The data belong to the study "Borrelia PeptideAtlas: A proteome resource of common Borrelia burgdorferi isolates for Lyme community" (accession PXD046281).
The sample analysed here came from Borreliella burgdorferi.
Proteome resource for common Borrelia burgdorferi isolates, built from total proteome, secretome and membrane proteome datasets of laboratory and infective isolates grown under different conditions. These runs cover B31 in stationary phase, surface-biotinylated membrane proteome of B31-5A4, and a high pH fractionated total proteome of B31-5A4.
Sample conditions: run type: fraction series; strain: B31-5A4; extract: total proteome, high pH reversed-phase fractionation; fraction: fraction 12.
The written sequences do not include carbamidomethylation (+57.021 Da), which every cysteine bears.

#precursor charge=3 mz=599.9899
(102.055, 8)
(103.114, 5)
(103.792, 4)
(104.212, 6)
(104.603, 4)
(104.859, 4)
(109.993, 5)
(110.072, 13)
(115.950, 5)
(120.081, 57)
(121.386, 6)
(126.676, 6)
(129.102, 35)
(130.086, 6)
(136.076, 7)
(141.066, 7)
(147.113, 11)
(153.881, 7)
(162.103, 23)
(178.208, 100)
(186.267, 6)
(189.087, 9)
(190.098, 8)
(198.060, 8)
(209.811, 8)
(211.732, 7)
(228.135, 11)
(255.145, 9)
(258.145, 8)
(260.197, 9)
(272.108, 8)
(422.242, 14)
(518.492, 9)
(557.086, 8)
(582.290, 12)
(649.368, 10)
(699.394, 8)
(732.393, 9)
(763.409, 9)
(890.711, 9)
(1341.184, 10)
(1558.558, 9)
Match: unassigned
Observed mass: 1796.948 Da